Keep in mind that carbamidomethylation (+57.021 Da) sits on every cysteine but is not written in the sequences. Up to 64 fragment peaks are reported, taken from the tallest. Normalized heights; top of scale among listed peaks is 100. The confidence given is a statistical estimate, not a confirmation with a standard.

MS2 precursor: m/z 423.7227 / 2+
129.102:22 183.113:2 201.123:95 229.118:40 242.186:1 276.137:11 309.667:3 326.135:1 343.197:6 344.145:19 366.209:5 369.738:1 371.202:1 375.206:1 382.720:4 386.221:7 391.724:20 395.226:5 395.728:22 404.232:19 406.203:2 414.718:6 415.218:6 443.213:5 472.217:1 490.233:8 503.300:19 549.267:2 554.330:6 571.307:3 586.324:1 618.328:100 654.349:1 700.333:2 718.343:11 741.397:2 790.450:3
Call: EVDKNNK [fair]
Measured neutral mass: 845.431 Da
Explained peaks:
375.21,y(3)
503.30,y(4)
618.33,y(5)
309.67,y(5) 2+
229.12,b(2)
344.15,b(3)
700.33,b(6)
129.10,y(1)-H2O
326.14,b(3)-H2O
201.12,a(2)
414.72,precursor-H2O 2+
415.22,precursor-NH3 2+
472.22,int(DKNN)

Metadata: Peptide fragmentation: HCD. Sample: chemically synthesised peptides.